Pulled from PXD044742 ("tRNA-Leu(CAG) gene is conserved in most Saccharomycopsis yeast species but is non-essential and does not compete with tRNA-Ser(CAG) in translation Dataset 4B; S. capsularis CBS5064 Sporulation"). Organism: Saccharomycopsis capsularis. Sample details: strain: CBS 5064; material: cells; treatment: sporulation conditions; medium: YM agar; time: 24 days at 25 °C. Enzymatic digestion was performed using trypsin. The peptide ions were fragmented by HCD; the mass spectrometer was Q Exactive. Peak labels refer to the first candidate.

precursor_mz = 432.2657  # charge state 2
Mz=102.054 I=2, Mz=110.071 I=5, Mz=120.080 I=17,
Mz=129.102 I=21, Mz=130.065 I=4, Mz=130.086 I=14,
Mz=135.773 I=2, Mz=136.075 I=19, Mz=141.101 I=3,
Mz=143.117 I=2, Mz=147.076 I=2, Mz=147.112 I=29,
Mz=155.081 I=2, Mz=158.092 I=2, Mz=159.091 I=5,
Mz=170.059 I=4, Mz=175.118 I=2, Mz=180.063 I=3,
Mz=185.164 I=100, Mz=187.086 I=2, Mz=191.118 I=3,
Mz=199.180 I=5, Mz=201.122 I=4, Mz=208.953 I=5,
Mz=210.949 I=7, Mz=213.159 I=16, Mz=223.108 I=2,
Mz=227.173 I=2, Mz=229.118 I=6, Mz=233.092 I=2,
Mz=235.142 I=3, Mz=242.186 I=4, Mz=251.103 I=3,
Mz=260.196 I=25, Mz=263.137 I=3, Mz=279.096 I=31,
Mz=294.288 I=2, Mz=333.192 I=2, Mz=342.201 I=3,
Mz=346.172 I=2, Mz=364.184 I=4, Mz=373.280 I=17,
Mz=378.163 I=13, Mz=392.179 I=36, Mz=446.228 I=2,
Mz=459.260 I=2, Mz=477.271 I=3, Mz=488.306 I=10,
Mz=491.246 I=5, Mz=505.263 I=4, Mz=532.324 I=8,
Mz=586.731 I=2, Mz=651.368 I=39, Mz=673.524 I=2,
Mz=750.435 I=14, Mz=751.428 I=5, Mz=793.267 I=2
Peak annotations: 147.112 (y_1), 260.196 (y_2), 373.280 (y_3), 488.306 (y_4), 651.368 (y_5), 750.435 (y_6), 213.159 (b_2), 491.246 (b_4), 129.102 (y_1-H2O), 130.086 (y_1-NH3), 242.186 (y_2-H2O), 185.164 (a_2), 199.180 (internal-LL-CO), 201.122 (internal-DL-CO), 227.173 (internal-LL), 229.118 (internal-DL), 235.142 (internal-VY-CO), 251.103 (internal-YD-CO), 263.137 (internal-VY), 279.096 (internal-YD), 342.201 (internal-DLL), 378.163 (internal-VYD), 392.179 (internal-YDL), 505.263 (internal-YDLL), 136.075 (Imm-Y)
Peptide candidates:
#1 LVYDLLK	firm
Modified residues: none | Molecular formula: C42H70N8O11 | Monoisotopic mass: 862.5164 Da | Error: +0.5 ppm | Explained intensity: 79% | Cleavages seen: 6 of 6 | Residues the ladder does not order: none